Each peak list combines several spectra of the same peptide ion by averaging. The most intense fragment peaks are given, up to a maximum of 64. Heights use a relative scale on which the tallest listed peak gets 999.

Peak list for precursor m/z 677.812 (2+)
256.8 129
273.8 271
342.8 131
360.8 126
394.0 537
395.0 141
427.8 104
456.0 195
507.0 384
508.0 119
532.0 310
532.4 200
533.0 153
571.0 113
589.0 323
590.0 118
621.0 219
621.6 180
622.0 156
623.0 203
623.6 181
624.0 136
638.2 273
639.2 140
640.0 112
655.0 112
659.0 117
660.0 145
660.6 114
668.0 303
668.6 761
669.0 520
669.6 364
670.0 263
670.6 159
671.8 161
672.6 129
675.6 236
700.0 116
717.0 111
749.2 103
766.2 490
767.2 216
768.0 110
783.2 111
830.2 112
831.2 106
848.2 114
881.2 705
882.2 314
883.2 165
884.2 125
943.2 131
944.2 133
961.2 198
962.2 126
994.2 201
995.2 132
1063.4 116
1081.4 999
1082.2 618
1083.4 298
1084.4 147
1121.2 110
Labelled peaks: b2 = 273.8, b3-H2O = 342.8, b3 = 360.8, y3 = 394.0, y3 M+1 = 395.0, b4-H2O = 456.0, y4 = 507.0, y4 M+1 = 508.0, b5-H2O = 571.0, b5 = 589.0, b5 M+1 = 590.0, y5-NH3 or y10++ = 621.0, y5 = 638.2, y5 M+1 = 639.2, p-H2O++ = 668.6, b6-NH3 = 700.0, b6 = 717.0, y6 = 766.2, y6 M+1 = 767.2, b7-H2O = 830.2, b7 = 848.2, y7 = 881.2, y7 M+1 = 882.2, b8-H2O = 943.2, b8-NH3 = 944.2, b8 = 961.2, b8 M+1 = 962.2, y8 = 994.2, y8 M+1 = 995.2, y9 = 1081.4, b9 = 1121.2
Potential peptides:
1) LC(cam)SIDQMLC(cam)SK (0.99)
Modified residues: carbamidomethylation on C2 and carbamidomethylation on C9; Calculated monoisotopic mass: 1353.6091 Da; Bond coverage: 8 of 10

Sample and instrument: The sample is from Danio rerio. Fragmentation: CID. Fragment masses are of low resolution, good to about 0.5 m/z.